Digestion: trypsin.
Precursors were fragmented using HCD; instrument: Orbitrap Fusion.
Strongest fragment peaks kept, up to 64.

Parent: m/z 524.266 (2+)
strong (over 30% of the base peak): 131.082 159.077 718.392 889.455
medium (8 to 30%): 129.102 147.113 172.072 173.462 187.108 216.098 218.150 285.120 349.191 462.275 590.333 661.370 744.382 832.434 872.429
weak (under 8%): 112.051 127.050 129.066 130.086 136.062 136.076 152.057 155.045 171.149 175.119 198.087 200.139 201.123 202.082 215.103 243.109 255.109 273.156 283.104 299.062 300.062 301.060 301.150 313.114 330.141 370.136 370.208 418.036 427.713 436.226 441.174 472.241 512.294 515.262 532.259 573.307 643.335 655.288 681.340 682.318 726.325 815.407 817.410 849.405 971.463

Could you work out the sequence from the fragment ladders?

Precursor record: m/z 524.266 | charge 2+ | neutral mass 1046.517 Da.

Take water plus a proton (19.018) as the start and read the y series from the C-terminus:
y1 147.113: +128.095 = K
y2 218.150: +71.037 = A
y3 349.191: +131.041 = M
y4 462.275: +113.084 = L/I
y5 590.333: +128.058 = Q
y6 661.370: +71.037 = A
y7 718.392: +57.022 = G
y8 832.434: +114.042 = N
y9 889.455: +57.021 = G
Step from the final y ion to the whole peptide (MH+): 158.07 = possibly A + S, or G + T (order not shown)

We read the b series from the N-terminus, starting from a proton (1.007):
b2 159.077: +158.070 = possibly A + S, or G + T (order not shown)
b3 216.098: +57.021 = G
b4 330.141: +114.043 = N

These singly charged ions give only part of the sequence: <gap 158.070>GNGAQLMAK. L = Leu or Ile.

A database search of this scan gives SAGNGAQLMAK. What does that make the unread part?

Gap 158.070 -> SA (158.069)
Whole peptide: calculated 1046.518 Da, measured 1046.517.

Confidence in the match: 99%
Explained peaks:
ion	m/z
internal AG	129.066
y1-H2O	129.102
y1-NH3	130.086
a2	131.082
y1	147.113
b2	159.077
internal GN	172.072
b3-H2O	198.087
y2-H2O	200.139
y2-NH3	201.123
b3	216.098
y2	218.150
internal AGN	243.109
b4-NH3	313.114
b4	330.141
y3	349.191
b5-NH3	370.136
internal GAQL	370.208
b6-NH3	441.174
y4	462.275
y10-NH3^2	472.241
precursor-H2O^2	515.262
y5-NH3	573.307
y5	590.333
y6	661.370
b8-NH3	682.318
y7	718.392
y8-NH3	815.407
y8	832.434
y9-NH3	872.429
y9	889.455
Another precursor seems to contribute: SGGVTMSHLR/2 at m/z 522.77, with y1 175.119, b3 202.082, b4 301.150, y4 512.294, y5 643.335, y6 744.382